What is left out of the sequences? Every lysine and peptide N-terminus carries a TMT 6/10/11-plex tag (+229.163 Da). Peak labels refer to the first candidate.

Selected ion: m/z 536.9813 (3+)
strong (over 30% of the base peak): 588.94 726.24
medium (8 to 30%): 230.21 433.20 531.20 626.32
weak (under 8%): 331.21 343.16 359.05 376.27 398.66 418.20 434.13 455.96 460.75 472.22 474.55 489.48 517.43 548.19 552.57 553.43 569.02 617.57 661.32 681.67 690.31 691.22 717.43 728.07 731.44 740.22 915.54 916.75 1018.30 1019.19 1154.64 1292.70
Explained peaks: none
Possible identities: none found
Measured neutral mass: 1607.922 Da

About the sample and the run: The sample was sourced from Homo sapiens. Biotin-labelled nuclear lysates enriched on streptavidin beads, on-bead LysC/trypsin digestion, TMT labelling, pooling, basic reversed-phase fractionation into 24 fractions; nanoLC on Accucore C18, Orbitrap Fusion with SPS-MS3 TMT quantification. Recorded for this sample: material: nuclear lysate; extract: streptavidin enrichment of biotin-tagged chromatin proteins. Digestion protease: trypsin. MS2 spectra: CID, acquired on LTQ Orbitrap. Fragment m/z values are accurate only to about 0.5.